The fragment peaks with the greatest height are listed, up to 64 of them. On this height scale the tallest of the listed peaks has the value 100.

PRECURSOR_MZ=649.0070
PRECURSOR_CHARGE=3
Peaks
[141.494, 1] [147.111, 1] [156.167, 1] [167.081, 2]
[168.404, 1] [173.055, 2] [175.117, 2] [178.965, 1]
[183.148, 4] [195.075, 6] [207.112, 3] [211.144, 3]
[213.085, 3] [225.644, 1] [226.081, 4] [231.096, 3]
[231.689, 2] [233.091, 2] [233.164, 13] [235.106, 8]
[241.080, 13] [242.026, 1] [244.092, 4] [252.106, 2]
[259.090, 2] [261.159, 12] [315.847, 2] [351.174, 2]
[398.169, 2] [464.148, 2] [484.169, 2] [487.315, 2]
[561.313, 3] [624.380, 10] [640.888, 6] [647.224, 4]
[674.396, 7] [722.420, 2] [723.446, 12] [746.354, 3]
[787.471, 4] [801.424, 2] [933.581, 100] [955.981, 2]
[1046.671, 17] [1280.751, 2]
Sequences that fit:
  EEENYSFLPLVHNIIK | very strong, 99%
Calculated mass: 1943.9993 Da; Organism: Homo sapiens; Measured neutral mass: 1943.999 Da; Stretches of unproven order: E3-N4, S6-F7, P9-L10, N13-I15
Assignments: 147.111 y1; 183.148 int. LP-28; 207.112 int. SF-28; 211.144 int. LP; 226.081 int. EN-18; 231.096 a2; 233.164 int. FL-28; 235.106 int. SF; 241.080 b2-18; 244.092 int. EN; 252.106 int. HN; 259.090 b2; 261.159 int. FL; 351.174 int. VHN; 398.169 int. YSF; 484.169 b4-18; 487.315 y4; 561.313 int. PLVHN; 624.380 y5; 640.888 y11(2+); 647.224 b5-18; 674.396 int. PLVHNI; 722.420 y12(2+); 723.446 y6; 933.581 y8; 1046.671 y9; 1280.751 y11

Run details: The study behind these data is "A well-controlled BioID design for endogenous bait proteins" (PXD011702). Species: Homo sapiens. The study develops a BioID proximity-labelling design for endogenous p53 in which a T2A-BirA* module is knocked into the TP53 locus and a base editor converts T2A cleavage into a p53-BirA* fusion, giving isogenic control and bait populations. Endogenous-design samples are compared with forced overexpression of p53-BirA* and parental controls by label-free quantification after doxorubicin treatment, in biological triplicate. Recorded for this sample: strain: HCT116; material: cells; treatment: doxorubicin and biotin; dose: doxorubicin 1 µM; biotin 50 µM; time: 24 h; medium: McCoy's 5A with dialyzed FBS; extract: streptavidin enrichment of biotinylated proteins. Proteolysis was carried out with trypsin. The data come from Q Exactive. The peak lists were processed by MaxQuant, which moves fragments of known charge to their 1+ m/z.